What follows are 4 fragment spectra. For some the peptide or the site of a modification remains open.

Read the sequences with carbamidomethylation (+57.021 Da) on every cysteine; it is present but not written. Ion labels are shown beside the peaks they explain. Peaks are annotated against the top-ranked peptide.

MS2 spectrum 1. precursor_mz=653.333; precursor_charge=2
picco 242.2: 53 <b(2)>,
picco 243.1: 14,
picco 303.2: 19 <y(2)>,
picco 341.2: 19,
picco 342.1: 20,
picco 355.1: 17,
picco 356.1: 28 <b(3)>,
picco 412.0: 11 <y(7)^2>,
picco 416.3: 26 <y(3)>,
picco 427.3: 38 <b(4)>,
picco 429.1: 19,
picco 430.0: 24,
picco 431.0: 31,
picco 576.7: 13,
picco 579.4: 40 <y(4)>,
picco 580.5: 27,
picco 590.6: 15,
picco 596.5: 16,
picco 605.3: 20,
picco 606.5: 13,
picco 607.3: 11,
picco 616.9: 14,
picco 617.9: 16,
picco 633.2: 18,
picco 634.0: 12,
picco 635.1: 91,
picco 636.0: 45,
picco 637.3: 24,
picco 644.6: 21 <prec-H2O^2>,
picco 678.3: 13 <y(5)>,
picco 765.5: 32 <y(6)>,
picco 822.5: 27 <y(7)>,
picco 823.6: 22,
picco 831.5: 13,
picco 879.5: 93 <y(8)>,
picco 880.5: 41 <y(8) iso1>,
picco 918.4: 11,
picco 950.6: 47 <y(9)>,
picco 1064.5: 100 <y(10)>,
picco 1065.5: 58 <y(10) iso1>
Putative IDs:
1. IQNAGGSVM[Dioxidation]IQR: 90%
Modifications: dioxidation on M9 | Formula: C52H92N18O19S | Theoretical neutral mass: 1304.6507 Da | Explained intensity: 55%

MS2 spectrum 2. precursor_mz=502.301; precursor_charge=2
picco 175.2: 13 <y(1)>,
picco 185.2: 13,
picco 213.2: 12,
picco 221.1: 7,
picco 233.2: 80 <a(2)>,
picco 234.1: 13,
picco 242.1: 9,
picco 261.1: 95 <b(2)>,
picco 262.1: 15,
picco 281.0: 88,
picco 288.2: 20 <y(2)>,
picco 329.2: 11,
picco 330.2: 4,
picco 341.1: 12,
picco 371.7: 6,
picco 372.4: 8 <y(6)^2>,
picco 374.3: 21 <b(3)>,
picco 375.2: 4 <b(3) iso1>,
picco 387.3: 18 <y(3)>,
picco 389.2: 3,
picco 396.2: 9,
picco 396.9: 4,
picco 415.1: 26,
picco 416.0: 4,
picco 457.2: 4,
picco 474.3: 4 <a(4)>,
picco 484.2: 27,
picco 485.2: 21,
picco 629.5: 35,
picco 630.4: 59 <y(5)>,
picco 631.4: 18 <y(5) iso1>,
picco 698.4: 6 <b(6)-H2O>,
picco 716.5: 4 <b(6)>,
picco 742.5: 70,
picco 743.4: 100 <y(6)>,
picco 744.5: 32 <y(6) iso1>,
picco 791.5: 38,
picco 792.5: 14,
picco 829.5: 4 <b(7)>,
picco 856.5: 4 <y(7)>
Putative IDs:
1. FLIQN[Deamidated]VLR: 60%
2. FLIQ[Deamidated]NVLR: 40%
The site of the modification is ambiguous.
Taxon: Homo sapiens

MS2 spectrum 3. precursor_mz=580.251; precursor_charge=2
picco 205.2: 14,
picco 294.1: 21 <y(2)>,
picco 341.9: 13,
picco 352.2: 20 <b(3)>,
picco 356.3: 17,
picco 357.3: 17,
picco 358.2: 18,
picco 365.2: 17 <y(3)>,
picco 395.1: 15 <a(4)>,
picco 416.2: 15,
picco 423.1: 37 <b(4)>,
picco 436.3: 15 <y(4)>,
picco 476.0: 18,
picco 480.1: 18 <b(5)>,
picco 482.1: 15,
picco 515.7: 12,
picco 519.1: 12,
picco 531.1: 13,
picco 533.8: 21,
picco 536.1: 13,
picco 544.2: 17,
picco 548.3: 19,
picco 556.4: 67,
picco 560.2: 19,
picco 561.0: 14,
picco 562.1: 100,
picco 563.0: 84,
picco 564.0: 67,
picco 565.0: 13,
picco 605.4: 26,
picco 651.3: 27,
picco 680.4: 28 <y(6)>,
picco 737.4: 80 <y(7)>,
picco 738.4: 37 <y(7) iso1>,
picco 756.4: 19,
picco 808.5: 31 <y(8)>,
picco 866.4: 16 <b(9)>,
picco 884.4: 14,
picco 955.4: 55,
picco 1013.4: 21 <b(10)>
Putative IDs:
1. GMM[Dioxidation]AGPM[Oxidation]AAFK: 50%
2. GM[Dioxidation]MAGPM[Oxidation]AAFK: 40%
The site of the modification is ambiguous.
Taxon: Homo sapiens

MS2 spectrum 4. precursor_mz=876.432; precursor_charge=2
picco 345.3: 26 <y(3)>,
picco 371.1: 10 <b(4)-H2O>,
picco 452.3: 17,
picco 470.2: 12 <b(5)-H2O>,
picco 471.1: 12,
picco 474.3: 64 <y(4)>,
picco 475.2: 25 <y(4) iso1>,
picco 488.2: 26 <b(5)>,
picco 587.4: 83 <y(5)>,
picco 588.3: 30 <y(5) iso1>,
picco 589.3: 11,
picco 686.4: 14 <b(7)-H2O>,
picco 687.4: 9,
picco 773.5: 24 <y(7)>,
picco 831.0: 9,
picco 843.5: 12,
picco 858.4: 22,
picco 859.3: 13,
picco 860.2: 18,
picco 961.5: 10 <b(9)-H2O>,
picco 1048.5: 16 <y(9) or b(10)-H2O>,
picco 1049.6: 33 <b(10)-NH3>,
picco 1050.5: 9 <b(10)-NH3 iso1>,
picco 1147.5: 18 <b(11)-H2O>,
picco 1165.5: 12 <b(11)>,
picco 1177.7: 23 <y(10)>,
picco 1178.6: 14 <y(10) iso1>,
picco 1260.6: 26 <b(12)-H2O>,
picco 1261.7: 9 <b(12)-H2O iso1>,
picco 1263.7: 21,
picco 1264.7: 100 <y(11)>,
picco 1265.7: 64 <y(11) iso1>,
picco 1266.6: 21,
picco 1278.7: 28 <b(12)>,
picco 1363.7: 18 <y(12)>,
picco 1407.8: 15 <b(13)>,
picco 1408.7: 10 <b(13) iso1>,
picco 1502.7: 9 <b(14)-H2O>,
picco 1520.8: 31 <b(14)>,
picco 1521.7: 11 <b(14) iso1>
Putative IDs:
1. TESAVSQ[Deamidated]M[Oxidation]QSVIELGR: 60%
2. TESAVSQM[Oxidation]Q[Deamidated]SVIELGR: 40%
The site of the modification is ambiguous.
Taxon: Homo sapiens

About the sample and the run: The sample analysed here came from Homo sapiens. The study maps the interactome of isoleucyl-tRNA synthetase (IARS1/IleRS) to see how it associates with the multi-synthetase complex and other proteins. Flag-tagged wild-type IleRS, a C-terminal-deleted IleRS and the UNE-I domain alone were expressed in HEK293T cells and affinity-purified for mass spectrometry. The protease here was trypsin. Spectra from Orbitrap Fusion Lumos. Fragments were measured at unit resolution, so match them within 0.5 m/z.